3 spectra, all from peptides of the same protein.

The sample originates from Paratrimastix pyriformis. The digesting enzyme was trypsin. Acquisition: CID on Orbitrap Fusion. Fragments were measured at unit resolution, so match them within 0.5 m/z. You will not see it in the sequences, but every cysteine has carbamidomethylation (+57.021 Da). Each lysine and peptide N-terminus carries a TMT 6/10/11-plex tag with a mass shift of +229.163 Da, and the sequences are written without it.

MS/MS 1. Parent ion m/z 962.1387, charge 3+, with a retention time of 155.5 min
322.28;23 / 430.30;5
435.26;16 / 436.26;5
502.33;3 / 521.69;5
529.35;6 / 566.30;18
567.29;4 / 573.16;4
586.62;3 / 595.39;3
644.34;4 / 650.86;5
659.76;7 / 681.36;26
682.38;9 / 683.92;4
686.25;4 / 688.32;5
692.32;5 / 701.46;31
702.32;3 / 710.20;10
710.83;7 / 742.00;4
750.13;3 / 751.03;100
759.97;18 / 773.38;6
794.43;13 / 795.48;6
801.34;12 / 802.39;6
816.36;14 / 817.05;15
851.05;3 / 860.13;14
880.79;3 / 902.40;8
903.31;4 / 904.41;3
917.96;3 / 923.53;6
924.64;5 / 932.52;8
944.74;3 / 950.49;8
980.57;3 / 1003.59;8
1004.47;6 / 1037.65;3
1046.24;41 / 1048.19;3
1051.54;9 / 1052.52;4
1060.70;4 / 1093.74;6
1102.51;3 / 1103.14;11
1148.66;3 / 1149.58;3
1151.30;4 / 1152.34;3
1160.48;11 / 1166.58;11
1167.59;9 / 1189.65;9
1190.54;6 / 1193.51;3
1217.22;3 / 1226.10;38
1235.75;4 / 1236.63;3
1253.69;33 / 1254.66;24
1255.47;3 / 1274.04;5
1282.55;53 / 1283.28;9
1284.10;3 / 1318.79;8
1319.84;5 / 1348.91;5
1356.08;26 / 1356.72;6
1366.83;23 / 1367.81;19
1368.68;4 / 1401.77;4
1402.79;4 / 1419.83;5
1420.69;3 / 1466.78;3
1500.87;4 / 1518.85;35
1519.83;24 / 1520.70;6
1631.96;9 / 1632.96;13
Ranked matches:
1. TVVDEETGEETVLSDQELDMLFR, very high
Explained peaks: 322.28 [y2], 430.30 [b2], 435.26 [y3], 436.26 [y3+i], 529.35 [b3], 566.30 [y4], 567.29 [y4+i], 644.34 [b4], 681.36 [y5], 682.38 [y5+i], 683.92 [y11^2], 701.46 [b11-H2O^2], 710.20 [b11^2], 751.03 [b12-H2O^2], 759.97 [b12^2], 773.38 [b5], 794.43 [y6], 795.48 [y6+i], 816.36 [b13^2], 860.13 [b14^2], 902.40 [b6], 903.31 [b6+i], 923.53 [y7], 1003.59 [b7], 1004.47 [b7+i], 1046.24 [b17^2], 1051.54 [y8], 1052.52 [y8+i], 1060.70 [b8], 1148.66 [y9-H2O], 1149.58 [y9-NH3], 1160.48 [b19^2], 1166.58 [y9], 1167.59 [y9+i], 1189.65 [b9], 1190.54 [b9+i], 1253.69 [y10], 1254.66 [y10+i], 1282.55 [b21^2], 1318.79 [b10], 1319.84 [b10+i], 1356.08 [b22^2], 1366.83 [y11], 1367.81 [y11+i], 1419.83 [b11], 1420.69 [b11+i], 1518.85 [b12], 1519.83 [b12+i], 1631.96 [b13]

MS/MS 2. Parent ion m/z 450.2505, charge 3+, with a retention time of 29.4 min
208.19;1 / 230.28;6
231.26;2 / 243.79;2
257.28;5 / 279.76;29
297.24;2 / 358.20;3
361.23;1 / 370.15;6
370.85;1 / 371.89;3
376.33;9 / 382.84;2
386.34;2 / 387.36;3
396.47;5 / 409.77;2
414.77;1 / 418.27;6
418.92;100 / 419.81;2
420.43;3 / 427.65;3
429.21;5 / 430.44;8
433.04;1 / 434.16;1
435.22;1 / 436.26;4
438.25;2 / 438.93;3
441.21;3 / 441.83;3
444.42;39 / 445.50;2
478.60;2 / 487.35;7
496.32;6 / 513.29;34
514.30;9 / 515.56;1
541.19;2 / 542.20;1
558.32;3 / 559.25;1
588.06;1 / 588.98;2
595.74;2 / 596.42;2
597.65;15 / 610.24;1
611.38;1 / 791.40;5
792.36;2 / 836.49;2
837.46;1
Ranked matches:
1. RGDYDHK, very high
Explained peaks: 279.76 [b3^2], 376.33 [y1], 396.47 [y4^2], 418.92 [b5^2], 444.42 [parent-H2O^3], 487.35 [b6^2], 496.32 [y2-NH3], 513.29 [y2], 514.30 [y2+i], 558.32 [b3], 559.25 [b3+i], 791.40 [y4], 792.36 [y4+i], 836.49 [b5], 837.46 [b5+i]

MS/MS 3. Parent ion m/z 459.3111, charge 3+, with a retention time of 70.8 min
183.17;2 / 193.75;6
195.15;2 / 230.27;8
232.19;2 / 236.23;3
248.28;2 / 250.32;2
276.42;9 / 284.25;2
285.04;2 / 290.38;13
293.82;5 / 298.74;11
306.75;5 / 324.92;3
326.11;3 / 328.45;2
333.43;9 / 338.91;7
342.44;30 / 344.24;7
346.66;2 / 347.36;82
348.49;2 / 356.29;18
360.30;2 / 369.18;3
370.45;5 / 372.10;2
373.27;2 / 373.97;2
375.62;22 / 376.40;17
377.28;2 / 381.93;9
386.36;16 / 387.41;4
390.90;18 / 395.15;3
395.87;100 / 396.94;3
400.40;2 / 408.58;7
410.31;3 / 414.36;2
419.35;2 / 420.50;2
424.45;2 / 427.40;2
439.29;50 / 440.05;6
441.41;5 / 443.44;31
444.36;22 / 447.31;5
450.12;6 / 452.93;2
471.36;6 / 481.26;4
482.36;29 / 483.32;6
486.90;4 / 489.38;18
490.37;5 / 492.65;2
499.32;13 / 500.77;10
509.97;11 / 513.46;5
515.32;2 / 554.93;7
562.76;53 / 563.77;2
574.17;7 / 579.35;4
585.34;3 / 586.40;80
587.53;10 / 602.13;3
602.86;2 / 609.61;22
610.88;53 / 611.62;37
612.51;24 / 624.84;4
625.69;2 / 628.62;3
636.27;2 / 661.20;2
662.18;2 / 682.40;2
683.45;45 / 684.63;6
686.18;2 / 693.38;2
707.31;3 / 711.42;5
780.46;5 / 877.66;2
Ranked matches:
1. RLPPPPIK, very high
Explained peaks: 298.74 [b3^2], 342.44 [y4^2], 347.36 [b4^2], 386.36 [b1], 387.41 [b1+i], 390.90 [y5^2], 395.87 [b5^2], 439.29 [y6^2], 482.36 [b2-NH3], 483.32 [b2-NH3+i], 489.38 [y2], 490.37 [y2+i], 499.32 [b2], 500.77 [b7^2], 579.35 [b3-NH3], 586.40 [y3], 587.53 [y3+i], 683.45 [y4], 684.63 [y4+i], 780.46 [y5], 877.66 [y6]

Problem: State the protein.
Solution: Ribosome biogenesis protein BOP1 (PAPYR_6258, A0ABQ8UIA5).

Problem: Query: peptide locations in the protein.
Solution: TVVDEETGEETVLSDQELDMLFR (22-44), RGDYDHK (102-108), RLPPPPIK (134-141).

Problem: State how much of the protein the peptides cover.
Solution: Of 606 residues, they cover 38 (6%).